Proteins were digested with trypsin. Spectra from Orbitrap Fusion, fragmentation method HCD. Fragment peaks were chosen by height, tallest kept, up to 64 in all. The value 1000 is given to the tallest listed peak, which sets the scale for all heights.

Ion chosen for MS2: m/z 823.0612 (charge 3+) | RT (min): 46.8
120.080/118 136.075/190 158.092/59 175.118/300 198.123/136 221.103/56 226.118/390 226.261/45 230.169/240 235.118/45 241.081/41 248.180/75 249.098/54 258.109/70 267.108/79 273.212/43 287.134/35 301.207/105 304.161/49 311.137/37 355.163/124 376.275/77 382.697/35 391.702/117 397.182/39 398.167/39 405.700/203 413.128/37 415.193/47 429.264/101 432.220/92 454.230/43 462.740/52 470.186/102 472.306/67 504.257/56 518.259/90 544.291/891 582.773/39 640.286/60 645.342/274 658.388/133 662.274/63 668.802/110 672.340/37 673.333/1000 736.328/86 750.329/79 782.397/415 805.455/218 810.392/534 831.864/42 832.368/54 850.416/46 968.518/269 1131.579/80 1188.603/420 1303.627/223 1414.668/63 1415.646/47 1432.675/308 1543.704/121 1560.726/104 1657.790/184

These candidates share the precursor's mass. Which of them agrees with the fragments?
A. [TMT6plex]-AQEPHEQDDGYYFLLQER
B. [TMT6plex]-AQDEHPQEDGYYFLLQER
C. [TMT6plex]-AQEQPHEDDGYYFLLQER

Choice B, [TMT6plex]-AQDEHPQEDGYYFLLQER. A count of matched b and y ions gives 16 for A, 25 for B and 16 for C.

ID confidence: almost certain
Annotation:
mz,ion
120.08,immonium F
136.08,immonium Y
158.09,y1-NH3
175.12,y1
198.12,int PQ-CO
226.12,int PQ
230.17,tag ion
235.12,int HP
249.10,int EH-H2O
258.11,int QE
267.11,int EH
273.21,a1
287.13,y2-NH3
301.21,b1
304.16,y2
311.14,int YF
355.16,int PQE
397.18,b5-NH3 2+
405.70,b5 2+
415.19,y3-NH3
429.26,b2
432.22,y3
454.23,b6 2+
470.19,int PQED
518.26,b7 2+
544.29,b3
582.77,b8 2+
640.29,b9 2+
645.34,a4
658.39,y5
668.80,b10 2+
673.33,b4
750.33,b11 2+
782.40,a5
805.46,y6
810.39,b5
831.86,b12 2+
832.37,b12 2+ M+1
968.52,y7
1131.58,y8
1188.60,y9
1303.63,y10
1414.67,y11-H2O
1415.65,y11-NH3
1432.68,y11
1543.70,y12-NH3
1560.73,y12
1657.79,y13